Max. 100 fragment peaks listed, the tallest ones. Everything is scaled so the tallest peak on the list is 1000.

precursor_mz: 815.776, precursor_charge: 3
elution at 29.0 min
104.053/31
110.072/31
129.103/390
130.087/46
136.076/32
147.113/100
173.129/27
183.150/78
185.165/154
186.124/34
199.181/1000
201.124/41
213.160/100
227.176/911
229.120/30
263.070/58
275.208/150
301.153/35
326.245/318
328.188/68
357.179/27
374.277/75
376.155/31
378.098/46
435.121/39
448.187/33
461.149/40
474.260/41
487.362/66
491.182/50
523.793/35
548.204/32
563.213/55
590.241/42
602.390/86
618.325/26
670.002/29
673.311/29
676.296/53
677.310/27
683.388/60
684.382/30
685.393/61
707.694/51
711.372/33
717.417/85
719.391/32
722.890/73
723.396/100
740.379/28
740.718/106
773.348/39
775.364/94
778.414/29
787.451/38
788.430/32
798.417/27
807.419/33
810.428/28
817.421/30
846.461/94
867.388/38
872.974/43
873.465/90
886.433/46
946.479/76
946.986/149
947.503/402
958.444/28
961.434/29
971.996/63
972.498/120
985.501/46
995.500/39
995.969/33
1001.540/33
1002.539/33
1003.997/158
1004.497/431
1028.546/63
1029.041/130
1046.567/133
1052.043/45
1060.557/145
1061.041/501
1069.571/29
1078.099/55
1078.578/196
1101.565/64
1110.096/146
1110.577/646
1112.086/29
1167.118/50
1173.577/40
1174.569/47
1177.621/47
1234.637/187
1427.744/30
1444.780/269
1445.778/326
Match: LIVLDM[Oxidation]DGKPIGMVTEDDIVKK (very strong)
PTMs: oxidation on M6 | Molecular formula: C107H185N25O35S2 | Calculated monoisotopic mass: 2444.2906 Da | Share of listed intensity explained: 63% | From protein: CBS domain-containing protein (MMP1016, Q6LYH5) | Residues: 159-180 | Precursor neutral mass: 2444.306 Da | Stretches of unproven order: D7-K9, P10-I11
Peak identities: imm M = 104.053; y1-H2O = 129.103; y1-NH3 = 130.087; y1 = 147.113; int VT-CO = 173.129; int IV-CO = 185.165; int GK = 186.124; a2 = 199.181; int VT = 201.124; int IV = 213.160; b2 = 227.176; int LD = 229.120; int DM[Oxidation] = 263.070; y2 = 275.208; int DGK = 301.153; b3 = 326.245; int VLD = 328.188; y3 = 374.277; int LDM[Oxidation] = 376.155; int DM[Oxidation]D = 378.098; int DM[Oxidation]DG = 435.121; int M[Oxidation]DGK = 448.187; int TEDD = 461.149; y8^2+ = 474.260; y4 = 487.362; int LDM[Oxidation]D = 491.182; y9^2+ = 523.793; y5 = 602.390; b6-H2O = 683.388; y6 = 717.417; y13^2+ = 722.890; y13^2+ M+1 = 723.396; y20^3+ = 740.379; y14-NH3^2+ = 778.414; b7-H2O = 798.417; y7 = 846.461; y16^2+ = 872.974; y17^2+ = 946.479; y17^2+ M+1 = 946.986; y8 = 947.503; y18-CH4SO^2+ = 971.996; y18-CH4SO^2+ M+1 = 972.498; b9 = 1001.540; b9 M+1 = 1002.539; y18^2+ = 1003.997; y9 = 1046.567; y20-NH3^2+ = 1101.565; y10 = 1177.621; y11 = 1234.637; y13-NH3 = 1427.744; y13 = 1444.780; y13 M+1 = 1445.778

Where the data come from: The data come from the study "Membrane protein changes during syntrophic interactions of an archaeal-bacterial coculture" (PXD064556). Organisms in this study: Nitratidesulfovibrio vulgaris str. Hildenborough and Methanococcus maripaludis S2. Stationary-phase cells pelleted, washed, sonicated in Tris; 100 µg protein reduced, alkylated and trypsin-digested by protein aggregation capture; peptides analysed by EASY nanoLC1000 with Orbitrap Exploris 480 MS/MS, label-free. Experimental condition: treatment: monoculture; material: whole cells; medium: CCMA medium, anaerobic, 37 °C; time: stationary phase. Proteins were proteolysed with trypsin. Precursors were fragmented using HCD; instrument: Orbitrap Exploris 480.